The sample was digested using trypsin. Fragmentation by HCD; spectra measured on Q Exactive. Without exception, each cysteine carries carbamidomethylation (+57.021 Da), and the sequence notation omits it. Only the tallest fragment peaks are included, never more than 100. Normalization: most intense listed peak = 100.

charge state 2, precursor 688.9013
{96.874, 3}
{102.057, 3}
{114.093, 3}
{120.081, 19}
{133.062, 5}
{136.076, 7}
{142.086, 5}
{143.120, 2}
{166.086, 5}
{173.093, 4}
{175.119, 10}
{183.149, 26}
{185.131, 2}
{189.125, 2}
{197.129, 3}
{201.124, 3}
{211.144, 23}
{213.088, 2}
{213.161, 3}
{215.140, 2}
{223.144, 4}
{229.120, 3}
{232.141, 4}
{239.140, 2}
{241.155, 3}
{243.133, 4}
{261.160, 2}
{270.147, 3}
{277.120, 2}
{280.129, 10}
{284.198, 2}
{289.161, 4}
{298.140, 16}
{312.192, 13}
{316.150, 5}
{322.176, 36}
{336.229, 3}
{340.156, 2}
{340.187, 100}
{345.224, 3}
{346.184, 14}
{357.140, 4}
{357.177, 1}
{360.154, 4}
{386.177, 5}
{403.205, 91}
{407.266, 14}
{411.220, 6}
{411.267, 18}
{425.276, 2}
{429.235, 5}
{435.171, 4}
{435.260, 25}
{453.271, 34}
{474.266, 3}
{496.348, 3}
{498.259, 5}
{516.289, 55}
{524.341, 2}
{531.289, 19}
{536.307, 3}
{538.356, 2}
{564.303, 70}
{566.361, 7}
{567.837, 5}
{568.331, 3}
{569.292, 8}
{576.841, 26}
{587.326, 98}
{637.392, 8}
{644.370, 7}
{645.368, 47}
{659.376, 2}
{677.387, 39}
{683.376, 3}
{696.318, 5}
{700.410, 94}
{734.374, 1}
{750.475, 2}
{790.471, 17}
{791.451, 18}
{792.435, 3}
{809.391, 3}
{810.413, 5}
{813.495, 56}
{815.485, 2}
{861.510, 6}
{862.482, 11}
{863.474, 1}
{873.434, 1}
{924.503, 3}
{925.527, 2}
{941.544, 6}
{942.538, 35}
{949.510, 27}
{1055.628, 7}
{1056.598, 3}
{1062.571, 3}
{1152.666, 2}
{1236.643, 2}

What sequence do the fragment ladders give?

The precursor at m/z 688.9013 with charge 2+ has a neutral mass of 1375.788 Da.

y series from the C-terminal end, starting value H2O + H+ (19.018):
y1 175.119: +156.101 = R
y2 289.161: +114.042 = N
y3 346.184: +57.023 = G
y4 403.205: +57.021 = G
y5 516.289: +113.084 = L/I
y6 587.326: +71.037 = A
y7 700.410: +113.084 = L/I
y8 813.495: +113.085 = L/I
y9 942.538: +129.043 = E
y10 1055.628: +113.090 = L/I
y11 1152.666: +97.038 = P
Taking the last y ion from MH+ leaves 224.13 = a gap (residues unknown)

b ions read from the N-terminal end; the starting point is a proton (1.007):
b? 322.176: +321.169 = a gap (residues unknown)
b? 435.260: +113.084 = L/I
b? 564.303: +129.043 = E
b? 677.387: +113.084 = L/I
b? 790.471: +113.084 = L/I
b? 861.510: +71.039 = A

That gives <gap 224.13>PLELLALGGNR; these steps do not settle the rest. Read L as L or I.

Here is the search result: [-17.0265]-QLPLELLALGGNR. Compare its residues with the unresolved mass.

224.13 Da is [-17.0265]-QL, whose residues add up to 224.116.
Peptide mass: 1375.782 Da (calculated).

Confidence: 0.99
Labelled peaks: {"175.119": "y1", "289.161": "y2", "346.184": "y3", "403.205": "y4", "516.289": "y5", "587.326": "y6", "700.410": "y7", "813.495": "y8", "942.538": "y9", "1055.628": "y10", "1152.666": "y11", "576.841": "y11++", "322.176": "b3", "435.260": "b4", "564.303": "b5", "677.387": "b6", "790.471": "b7", "861.510": "b8", "386.177": "y4-NH3", "567.837": "y11-H2O++", "568.331": "y11-NH3++", "659.376": "b6-H2O", "197.129": "a2", "407.266": "a4", "536.307": "a5", "183.149": "internal LP-CO", "185.131": "internal LA", "211.144": "internal LP", "215.140": "internal LE-CO", "243.133": "internal LE", "340.187": "internal PLE", "453.271": "internal LPLE", "637.392": "internal PLELLA"}